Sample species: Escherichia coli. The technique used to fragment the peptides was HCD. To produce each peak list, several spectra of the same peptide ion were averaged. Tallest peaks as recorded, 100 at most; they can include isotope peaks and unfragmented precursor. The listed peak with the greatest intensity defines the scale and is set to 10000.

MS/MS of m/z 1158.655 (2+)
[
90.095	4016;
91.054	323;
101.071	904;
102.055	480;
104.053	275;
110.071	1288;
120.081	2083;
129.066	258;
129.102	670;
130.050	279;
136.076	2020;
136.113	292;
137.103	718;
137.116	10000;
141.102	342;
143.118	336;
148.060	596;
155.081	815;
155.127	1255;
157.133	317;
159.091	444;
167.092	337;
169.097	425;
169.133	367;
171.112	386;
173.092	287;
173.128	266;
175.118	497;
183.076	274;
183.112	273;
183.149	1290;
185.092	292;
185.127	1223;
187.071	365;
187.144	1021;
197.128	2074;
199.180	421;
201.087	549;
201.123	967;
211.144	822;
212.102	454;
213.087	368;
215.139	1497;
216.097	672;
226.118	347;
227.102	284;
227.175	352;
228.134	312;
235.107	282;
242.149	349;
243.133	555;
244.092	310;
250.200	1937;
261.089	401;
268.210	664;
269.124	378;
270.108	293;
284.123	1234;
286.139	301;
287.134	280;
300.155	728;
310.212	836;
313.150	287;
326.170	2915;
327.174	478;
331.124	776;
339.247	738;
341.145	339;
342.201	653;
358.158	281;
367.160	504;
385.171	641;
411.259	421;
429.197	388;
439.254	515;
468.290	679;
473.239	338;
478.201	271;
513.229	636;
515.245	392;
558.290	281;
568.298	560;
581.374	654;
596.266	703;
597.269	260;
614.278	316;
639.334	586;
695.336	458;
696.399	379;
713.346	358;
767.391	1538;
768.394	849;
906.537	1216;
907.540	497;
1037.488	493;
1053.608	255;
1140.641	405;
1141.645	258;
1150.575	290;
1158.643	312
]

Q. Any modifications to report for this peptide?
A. Yes, it carries a heavy SILAC label on K4 and a heavy SILAC label on K21.

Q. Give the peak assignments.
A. imm. Q at 101.07, imm. E at 102.06, imm. F at 120.08, y1-H2O at 137.12, y1 at 155.13, a2 at 187.14, b2-H2O at 197.13, b2 at 215.14, y2-H2O at 250.20, y2 at 268.21, b3-H2O at 310.21, y3 at 339.25, y4 at 468.29, y5 at 581.37, y6 at 696.40, y8 at 906.54, y8 isotope at 907.54, y9 at 1053.61, y10 at 1140.64, y10 isotope at 1141.65, p 2+ at 1158.64

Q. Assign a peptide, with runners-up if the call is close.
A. ITLK[Label:13C(6)15N(2)]PGETQTVSFPIDIEALK[Label:13C(6)15N(2)], probability 99%

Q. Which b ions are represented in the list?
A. b2.

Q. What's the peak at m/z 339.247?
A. m/z 339.247 is due to y3, that is, the last 3 residues (ALK), charge 1+.

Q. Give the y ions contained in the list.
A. y1, y2, y3, y4, y5, y6, y8, y9 and y10.

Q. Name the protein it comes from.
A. Periplasmic beta-glucosidase (bglX, P33363), residues 711 to 731.